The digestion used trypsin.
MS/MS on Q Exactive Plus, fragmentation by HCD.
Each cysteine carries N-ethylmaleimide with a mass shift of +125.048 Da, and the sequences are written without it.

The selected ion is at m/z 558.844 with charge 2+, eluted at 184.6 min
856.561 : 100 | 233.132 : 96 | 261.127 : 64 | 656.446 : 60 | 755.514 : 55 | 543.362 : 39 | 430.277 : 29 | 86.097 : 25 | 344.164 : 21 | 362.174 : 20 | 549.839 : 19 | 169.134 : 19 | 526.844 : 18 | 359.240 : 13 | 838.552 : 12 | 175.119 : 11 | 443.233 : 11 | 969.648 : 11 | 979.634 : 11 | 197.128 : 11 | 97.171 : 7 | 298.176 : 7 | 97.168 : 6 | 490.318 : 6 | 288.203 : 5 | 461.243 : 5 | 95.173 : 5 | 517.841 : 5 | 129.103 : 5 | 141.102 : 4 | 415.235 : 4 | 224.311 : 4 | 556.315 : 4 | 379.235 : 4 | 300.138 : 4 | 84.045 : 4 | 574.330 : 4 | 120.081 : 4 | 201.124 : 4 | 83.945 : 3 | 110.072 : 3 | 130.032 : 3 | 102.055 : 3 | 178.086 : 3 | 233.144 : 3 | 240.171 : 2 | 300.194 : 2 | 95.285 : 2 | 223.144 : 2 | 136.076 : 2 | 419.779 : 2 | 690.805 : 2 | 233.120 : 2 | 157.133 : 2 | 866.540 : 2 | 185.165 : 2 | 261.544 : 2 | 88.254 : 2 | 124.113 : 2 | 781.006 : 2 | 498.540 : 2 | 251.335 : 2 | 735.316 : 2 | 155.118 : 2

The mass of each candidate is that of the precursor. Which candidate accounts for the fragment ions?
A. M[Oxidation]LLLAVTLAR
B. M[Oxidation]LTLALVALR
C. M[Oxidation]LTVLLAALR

C

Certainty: 99%
Fragment matches:
- 86.097: immonium L/I
- 175.119: y1
- 197.128: b2-CH4SO
- 201.124: TV internal
- 233.132: a2
- 261.127: b2
- 288.203: y2
- 298.176: b3-CH4SO
- 344.164: b3-H2O
- 359.240: y3
- 362.174: b3
- 419.779: y8-H2O^2+
- 430.277: y4
- 443.233: b4-H2O
- 461.243: b4
- 526.844: precursor-CH4SO^2+
- 543.362: y5
- 549.839: precursor-H2O^2+
- 556.315: b5-H2O
- 574.330: b5
- 656.446: y6
- 755.514: y7
- 838.552: y8-H2O
- 856.561: y8
- 969.648: y9